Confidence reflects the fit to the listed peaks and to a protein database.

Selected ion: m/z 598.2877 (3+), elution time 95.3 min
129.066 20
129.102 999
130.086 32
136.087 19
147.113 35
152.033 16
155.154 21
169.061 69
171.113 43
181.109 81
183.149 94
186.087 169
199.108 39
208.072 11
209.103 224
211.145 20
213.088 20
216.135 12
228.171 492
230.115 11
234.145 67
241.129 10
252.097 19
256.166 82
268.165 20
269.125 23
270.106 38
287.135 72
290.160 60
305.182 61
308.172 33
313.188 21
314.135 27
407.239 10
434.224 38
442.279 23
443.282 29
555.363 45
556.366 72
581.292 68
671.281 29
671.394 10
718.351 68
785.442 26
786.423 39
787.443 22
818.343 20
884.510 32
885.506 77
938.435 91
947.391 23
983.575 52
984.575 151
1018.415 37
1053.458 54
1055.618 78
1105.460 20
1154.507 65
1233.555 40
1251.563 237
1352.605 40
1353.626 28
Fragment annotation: 147.113 = y1 +K | 234.145 = y2 +S | 305.182 = y3 +A | 434.224 = y4 +E | 581.292 = y5 +F | 718.351 = y6 +H | 938.435 = y8 +GY | 1053.458 = y9 +D | 1154.507 = y10 +T | 1251.563 = y11 +P | 1352.605 = y12 +T | 256.166 = b2 +[Carbamidomethyl]-VV | 313.188 = b3 +G | 130.086 = y1-NH3 | 216.135 = y2-H2O | 209.103 = y4-NH3^2 | 1233.555 = y11-H2O | 129.102 = a1 | 228.171 = a2 | 171.113 = int(TP-CO) | 186.087 = int(GQ) | 199.108 = int(TP) | 230.115 = int(QT) | 269.125 = int(GQT-H2O) | 287.135 = int(GQT) | 314.135 = int(PTD) | 671.281 = int(PTDGYH)
Best candidate: [Carbamidomethyl]-VVGQTPTDGYHFEASK (confidence 75%); or none of these (confidence 25%)
Observed mass: 1791.841 Da

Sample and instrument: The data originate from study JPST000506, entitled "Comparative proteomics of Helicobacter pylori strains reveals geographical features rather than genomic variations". Recorded for this sample: organism: Helicobacter pylori. The protease used was trypsin.